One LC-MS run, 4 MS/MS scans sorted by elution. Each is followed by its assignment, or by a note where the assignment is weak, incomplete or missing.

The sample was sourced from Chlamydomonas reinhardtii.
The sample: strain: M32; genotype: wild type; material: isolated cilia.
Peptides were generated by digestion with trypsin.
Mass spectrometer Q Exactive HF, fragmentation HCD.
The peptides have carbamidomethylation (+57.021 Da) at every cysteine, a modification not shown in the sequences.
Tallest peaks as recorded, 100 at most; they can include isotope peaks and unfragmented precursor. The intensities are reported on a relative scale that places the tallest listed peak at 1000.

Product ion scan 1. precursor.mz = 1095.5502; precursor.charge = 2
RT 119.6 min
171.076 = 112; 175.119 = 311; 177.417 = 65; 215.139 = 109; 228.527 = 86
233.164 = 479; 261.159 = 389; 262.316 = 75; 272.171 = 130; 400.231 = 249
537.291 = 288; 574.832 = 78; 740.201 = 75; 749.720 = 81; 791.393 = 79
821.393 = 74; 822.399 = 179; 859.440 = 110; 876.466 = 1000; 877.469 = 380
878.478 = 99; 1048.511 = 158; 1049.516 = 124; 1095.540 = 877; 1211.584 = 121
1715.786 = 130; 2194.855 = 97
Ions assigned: y7 (876.466), a2 (233.164), b2 (261.159), y7 M+1 (877.469), y1 (175.119), y4 (537.291), y3 (400.231), y9 (1048.511), y9 M+1 (1049.516), y10 (1211.584), y7-NH3 (859.440), internal-IT (215.139), y7 M+2 (878.478)
Peptide: FLITSTSEVYGDPLEHPQR via the M+1 peak, probability 0.90
Monoisotopic mass: 2188.0800 Da; Share of listed intensity explained: 64%; Protein's organism: Chlamydomonas reinhardtii; Residues whose order the peaks leave open: F1-L2, I3-V9, G11-D12, P13-E15, P17-Q18

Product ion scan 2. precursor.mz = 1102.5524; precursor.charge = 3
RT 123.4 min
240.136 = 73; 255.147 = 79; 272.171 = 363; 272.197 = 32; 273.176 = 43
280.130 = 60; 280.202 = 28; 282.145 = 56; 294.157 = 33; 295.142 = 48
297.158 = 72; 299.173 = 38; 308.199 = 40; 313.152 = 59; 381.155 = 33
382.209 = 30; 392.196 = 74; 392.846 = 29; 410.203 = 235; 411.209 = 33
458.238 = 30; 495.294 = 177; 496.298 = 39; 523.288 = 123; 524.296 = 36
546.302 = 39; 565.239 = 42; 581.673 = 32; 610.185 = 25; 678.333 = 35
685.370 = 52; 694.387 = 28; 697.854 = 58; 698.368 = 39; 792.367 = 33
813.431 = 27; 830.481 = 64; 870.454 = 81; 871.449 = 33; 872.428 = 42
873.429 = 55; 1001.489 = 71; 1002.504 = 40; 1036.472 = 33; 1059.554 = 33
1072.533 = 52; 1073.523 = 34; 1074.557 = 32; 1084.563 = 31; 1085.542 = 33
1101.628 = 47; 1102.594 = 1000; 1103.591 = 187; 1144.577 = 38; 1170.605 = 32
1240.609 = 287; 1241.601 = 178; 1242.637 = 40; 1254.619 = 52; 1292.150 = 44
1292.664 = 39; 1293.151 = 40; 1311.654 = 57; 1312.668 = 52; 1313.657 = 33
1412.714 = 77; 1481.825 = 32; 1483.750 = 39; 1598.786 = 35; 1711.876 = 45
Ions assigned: y2 (272.171), y14 (1240.609), y10 (870.454), y2-NH3 (255.147), y16 (1412.714), internal-APA (240.136), b3 (297.158), y11 (1001.489), b3-NH3 (280.130), internal-PSQ (313.152), y16-H2O 2+ (697.854), y15 (1311.654), internal-PPS (282.145), y15 M+1 (1312.668), y7 (685.370), y12 (1072.533), internal-PSQ-H2O (295.142), y19 (1711.876), y27 2+ (1292.150), y2 M+1 (273.176), internal-PSHQD (565.239), internal-LPP (308.199), y17 (1483.750), internal-AGGL (299.173), y18 (1598.786), internal-PSHQDL (678.333), internal-HQD (381.155), y4 (458.238), y9 (813.431)
Peptide: QAPPSQLPPLPSHQDLN[Deamidated]ATAPAAMGGAGGLGEPR via the M+1 peak, probability 0.75 or QAPPSQLPPLPSHQ[Deamidated]DLNATAPAAMGGAGGLGEPR via the M+1 peak, probability 0.10

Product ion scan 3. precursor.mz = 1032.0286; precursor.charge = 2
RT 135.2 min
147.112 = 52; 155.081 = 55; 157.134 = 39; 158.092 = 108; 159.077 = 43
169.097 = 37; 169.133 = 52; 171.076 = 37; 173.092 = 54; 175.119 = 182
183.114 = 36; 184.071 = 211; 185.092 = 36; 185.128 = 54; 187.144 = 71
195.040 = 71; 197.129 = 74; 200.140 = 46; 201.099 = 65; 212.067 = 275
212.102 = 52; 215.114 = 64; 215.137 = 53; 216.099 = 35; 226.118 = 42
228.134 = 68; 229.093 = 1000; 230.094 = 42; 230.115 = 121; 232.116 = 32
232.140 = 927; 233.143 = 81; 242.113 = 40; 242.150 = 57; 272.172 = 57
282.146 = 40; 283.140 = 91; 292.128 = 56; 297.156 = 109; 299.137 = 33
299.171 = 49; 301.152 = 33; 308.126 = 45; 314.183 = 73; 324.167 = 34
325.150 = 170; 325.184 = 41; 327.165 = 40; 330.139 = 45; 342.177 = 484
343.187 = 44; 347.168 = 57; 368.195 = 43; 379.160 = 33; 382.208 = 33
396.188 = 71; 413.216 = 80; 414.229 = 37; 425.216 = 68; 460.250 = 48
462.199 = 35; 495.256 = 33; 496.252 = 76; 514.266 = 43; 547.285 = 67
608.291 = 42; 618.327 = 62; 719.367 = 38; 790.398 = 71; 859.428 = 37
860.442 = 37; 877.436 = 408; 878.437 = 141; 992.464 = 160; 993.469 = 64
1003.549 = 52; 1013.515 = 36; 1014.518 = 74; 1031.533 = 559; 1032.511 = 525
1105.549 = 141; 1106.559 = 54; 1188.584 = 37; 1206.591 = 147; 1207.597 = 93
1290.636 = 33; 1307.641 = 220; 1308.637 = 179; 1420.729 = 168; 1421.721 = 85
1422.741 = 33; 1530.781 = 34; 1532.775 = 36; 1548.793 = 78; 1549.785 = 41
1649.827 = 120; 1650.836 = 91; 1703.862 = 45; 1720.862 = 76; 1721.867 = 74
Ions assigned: b2 (229.093), y2 (232.140), b3 (342.177), y9 (877.436), b2-NH3 (212.067), y13 (1307.641), y1 (175.119), y13 M+1 (1308.637), b3-NH3 (325.150), y14 (1420.729), y10 (992.464), y12 (1206.591), y11 (1105.549), y9 M+1 (878.437), internal-TQ (230.115), y16 (1649.827), y1-NH3 (158.092), y12 M+1 (1207.597), internal-ATQ-H2O (283.140), y16 M+1 (1650.836), y14 M+1 (1421.721), y2 M+1 (233.143), b4 (413.216), y15 (1548.793), y17 (1720.862), b5-H2O (496.252), internal-LT-H2O (197.129), y17 M+1 (1721.867), a3 (314.183), internal-LT-CO (187.144), y8 (790.398), b4-NH3 (396.188), internal-NL (228.134), y5 (547.285), a2 (201.099), y10 M+1 (993.469), y2-NH3 (215.114), y6 (618.327), internal-QL (242.150), y3 (347.168), internal-AT-H2O (155.081), internal-LA (185.128), y11 M+1 (1106.559), internal-AT (173.092), internal-LT (215.137), internal-TQ-H2O (212.102), internal-NLA (299.171), y4 (460.250), internal-NL-CO (200.140), y17-NH3 (1703.862), y3-NH3 (330.139), b5 (514.266), internal-SA (159.077), b2 M+1 (230.094), y15 M+1 (1549.785), internal-LA-CO (157.134), y7 (719.367), y12-H2O (1188.584), y9-H2O (859.428), b3-H2O (324.167), y15-H2O (1530.781), y13-NH3 (1290.636), internal-ATQ (301.152)
Peptide: NNLATQLTTLDSATASLDGR via the M+1 peak, probability 0.99
Monoisotopic mass: 2061.0338 Da; Share of listed intensity explained: 73%; Protein's organism: Chlamydomonas reinhardtii; Residues whose order the peaks leave open: none

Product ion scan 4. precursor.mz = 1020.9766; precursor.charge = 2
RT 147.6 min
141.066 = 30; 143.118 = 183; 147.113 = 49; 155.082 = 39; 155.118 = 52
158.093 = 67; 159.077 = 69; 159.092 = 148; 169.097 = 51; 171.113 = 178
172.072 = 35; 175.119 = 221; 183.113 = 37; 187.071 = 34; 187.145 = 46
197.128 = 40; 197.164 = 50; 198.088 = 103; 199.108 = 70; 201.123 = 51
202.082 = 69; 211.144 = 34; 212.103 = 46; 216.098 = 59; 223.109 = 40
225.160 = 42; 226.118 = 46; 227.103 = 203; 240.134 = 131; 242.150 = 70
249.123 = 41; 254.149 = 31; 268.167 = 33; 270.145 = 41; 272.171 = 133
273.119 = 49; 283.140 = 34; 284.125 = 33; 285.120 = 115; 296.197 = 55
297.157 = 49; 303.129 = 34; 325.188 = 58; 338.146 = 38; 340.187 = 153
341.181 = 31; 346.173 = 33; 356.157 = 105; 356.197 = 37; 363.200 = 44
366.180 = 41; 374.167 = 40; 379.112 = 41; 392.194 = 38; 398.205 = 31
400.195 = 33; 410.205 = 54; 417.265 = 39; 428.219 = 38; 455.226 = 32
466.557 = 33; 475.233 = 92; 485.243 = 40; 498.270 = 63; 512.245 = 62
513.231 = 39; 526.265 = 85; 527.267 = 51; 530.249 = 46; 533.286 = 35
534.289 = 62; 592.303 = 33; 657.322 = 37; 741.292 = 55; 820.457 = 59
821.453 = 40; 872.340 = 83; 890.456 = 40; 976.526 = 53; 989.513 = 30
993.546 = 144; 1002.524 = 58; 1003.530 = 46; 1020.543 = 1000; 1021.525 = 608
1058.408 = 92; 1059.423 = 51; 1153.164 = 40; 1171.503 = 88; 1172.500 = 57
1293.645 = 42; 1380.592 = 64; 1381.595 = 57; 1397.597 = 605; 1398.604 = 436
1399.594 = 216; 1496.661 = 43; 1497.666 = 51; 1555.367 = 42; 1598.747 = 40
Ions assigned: y11 (1397.597), y11 M+1 (1398.604), y1 (175.119), a2 (143.118), b2 (171.113), internal-PEL (340.187), imm. W (159.092), internal-SNT-H2O (285.120), y9 (1171.503), b6-H2O (526.265), y7 (872.340), b3 (242.150), y1-NH3 (158.093), y9 M+1 (1172.500), b6-H2O M+1 (527.267), y12 M+1 (1497.666), internal-ASN (273.119), y3 (363.200), y12 (1496.661), internal-MSC (379.112), internal-ASNT (374.167), internal-SNT (303.129), y3-NH3 (346.173)
Peptide: GIASNTVPELWMSCMSTR via the M+1 peak, probability 0.98
Monoisotopic mass: 2038.9275 Da; Share of listed intensity explained: 33%; Residues whose order the peaks leave open: G1-I2, S4-T6, P8-E9, L10-W11, M12-M15, S16-T17